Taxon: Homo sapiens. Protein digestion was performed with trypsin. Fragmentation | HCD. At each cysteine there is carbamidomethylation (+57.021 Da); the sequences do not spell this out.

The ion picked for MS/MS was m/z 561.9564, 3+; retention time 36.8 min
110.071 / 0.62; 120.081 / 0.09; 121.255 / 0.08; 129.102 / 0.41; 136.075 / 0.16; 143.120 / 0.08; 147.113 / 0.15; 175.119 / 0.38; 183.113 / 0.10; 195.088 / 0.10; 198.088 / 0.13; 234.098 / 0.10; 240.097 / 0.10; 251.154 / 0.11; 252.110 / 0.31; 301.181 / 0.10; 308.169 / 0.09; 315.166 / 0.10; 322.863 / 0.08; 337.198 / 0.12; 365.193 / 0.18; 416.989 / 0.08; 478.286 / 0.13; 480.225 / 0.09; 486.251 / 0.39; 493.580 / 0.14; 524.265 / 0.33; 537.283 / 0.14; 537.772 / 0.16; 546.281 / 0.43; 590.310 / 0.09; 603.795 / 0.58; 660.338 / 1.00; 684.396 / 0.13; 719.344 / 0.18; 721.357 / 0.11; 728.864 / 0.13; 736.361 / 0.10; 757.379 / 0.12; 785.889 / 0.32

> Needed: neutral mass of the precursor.
First m/z − 1.00728, then × 3: 1682.847 Da.

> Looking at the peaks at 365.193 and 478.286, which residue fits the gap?
A gap of 113.093 fits leucine or isoleucine (L/I), residue mass 113.084.

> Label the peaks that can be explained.
175.12 -> y1 +R, 736.36 -> y5, 546.28 -> y8^2 +QQV, 660.34 -> y10^2 +LD, 728.86 -> y11^2 +H, 486.25 -> y11^3, 757.38 -> y12^2 +G, 785.89 -> y13^2 +G, 524.27 -> y13^3, 365.19 -> b4, 478.29 -> b5 +L, 721.36 -> b7 +DQ, 603.80 -> b11^2, 590.31 -> y4-17, 719.34 -> y5-17, 537.28 -> y8-18^2, 537.77 -> y8-17^2, 143.12 -> a2, 337.20 -> a4, 195.09 -> int GH, 252.11 -> int GGH, 308.17 -> int GHL, 110.07 -> imm(H), 120.08 -> imm(F)

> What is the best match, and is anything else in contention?
  LGGHLDQQVEEFRR (99%)